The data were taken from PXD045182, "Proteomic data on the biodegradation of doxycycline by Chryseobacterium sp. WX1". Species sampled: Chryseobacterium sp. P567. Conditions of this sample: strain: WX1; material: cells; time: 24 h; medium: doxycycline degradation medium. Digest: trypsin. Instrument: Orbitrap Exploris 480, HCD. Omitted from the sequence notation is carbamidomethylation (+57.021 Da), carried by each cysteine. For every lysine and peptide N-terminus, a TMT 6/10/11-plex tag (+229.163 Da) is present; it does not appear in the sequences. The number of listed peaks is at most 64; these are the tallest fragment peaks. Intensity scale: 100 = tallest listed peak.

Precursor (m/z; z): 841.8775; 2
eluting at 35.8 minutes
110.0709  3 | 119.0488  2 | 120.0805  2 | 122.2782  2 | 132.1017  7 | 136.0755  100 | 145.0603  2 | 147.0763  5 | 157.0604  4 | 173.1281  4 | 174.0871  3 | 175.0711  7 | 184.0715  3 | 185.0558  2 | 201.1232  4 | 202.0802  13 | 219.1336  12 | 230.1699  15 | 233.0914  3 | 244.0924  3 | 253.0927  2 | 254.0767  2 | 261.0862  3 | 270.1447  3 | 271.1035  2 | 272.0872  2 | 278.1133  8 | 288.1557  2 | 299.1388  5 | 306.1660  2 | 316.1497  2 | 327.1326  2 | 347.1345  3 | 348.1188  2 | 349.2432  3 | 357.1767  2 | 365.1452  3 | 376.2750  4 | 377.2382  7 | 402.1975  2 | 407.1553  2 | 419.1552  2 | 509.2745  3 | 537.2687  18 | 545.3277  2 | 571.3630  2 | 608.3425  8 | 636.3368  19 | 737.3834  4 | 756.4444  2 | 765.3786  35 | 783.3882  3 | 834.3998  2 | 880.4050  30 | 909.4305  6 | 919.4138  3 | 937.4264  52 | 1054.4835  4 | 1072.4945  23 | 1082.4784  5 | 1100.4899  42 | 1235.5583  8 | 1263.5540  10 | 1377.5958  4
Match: FCVEN(+0.98)GYYNSSL
Chance of being right: 0.90
Not ruled out: none found
PTMs: deamidation on N5; Chemical formula: C72[13C]4H108N15[15N]O25S; Mass error: -5.5 ppm; Protein match: Response regulator transcription factor (EU348_11660, A0A411DNC4); Neutral mass: 1681.740 Da; Residues whose order the peaks leave open: none
Annotated peaks:
* 136.0755 = imm. Y
* 937.4264 = b6
* 1100.4899 = b7
* 765.3786 = b4
* 880.4050 = b5
* 1072.4945 = a7
* 636.3368 = b3
* 537.2687 = b2
* 230.1699 = intact tag
* 202.0802 = internal-NS
* 219.1336 = y2
* 1263.5540 = b8
* 1235.5583 = a8
* 278.1133 = internal-YN
* 608.3425 = a3
* 377.2382 = b1
* 132.1017 = y1
* 175.0711 = internal-SS
* 909.4305 = a6
* 147.0763 = internal-SS-CO
* 1082.4784 = b7-H2O
* 299.1388 = internal-YY-CO
* 737.3834 = a4
* 157.0604 = internal-SS-H2O
* 201.1232 = y2-H2O
* 1377.5958 = b9
* 184.0715 = internal-NS-H2O
* 174.0871 = internal-NS-CO
* 509.2745 = a2
* 347.1345 = internal-YNS-H2O
* 919.4138 = b6-H2O
* 365.1452 = internal-YNS
* 349.2432 = a1
* 120.0805 = imm. F
* 288.1557 = y3-H2O
* 306.1660 = y3
* 402.1975 = y4-H2O
* 327.1326 = internal-YY